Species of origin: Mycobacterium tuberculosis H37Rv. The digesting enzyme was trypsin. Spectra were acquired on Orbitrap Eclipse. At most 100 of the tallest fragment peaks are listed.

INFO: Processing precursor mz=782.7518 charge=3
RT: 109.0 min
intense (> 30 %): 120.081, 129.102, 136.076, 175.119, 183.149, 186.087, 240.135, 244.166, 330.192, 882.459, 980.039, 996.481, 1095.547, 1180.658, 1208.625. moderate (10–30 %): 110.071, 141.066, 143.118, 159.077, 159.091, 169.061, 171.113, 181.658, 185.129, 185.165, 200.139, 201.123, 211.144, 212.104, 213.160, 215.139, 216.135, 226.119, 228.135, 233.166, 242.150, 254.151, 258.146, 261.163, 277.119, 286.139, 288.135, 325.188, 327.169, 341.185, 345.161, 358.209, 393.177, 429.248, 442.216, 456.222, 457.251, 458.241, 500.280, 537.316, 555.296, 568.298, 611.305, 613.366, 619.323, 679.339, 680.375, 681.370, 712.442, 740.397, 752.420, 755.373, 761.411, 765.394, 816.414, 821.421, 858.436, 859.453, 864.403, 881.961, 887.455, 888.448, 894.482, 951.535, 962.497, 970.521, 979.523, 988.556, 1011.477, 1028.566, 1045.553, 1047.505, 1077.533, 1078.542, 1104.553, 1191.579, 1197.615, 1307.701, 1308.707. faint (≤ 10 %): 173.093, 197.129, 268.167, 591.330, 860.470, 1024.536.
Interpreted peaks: 244.166 -> y2 +PK; 358.209 -> y3 +N; 429.248 -> y4 +A; 500.280 -> y5 +A; 613.366 -> y6 +I; 712.442 -> y7 +V; 970.521 -> y9 +EE; 1180.658 -> y11 +PI; 894.482 -> y17 2+; 979.523 -> y19 2+ +GL; 159.077 -> b2 +GT; 258.146 -> b3 +V; 129.102 -> y1-H2O; 341.185 -> y3-NH3; 141.066 -> b2-H2O; 240.135 -> b3-H2O; 858.436 -> b17-H2O 2+; 393.177 -> int(SSFA); 568.298 -> int(PIEEV); 120.081 -> immonium F
Shortlist:
- GTVMGLSSFASKPIEEVIAANPK (prob. 99%)
Chemical formula: C104H172N26O33S; Precursor error: +1.5 ppm; Matched intensity: 29%; Cleavages seen: 12 of 22; From protein: Pre-mycofactocin synthase (mftD, P9WND7); Species: Mycobacterium tuberculosis; Measured neutral mass: 2345.234 Da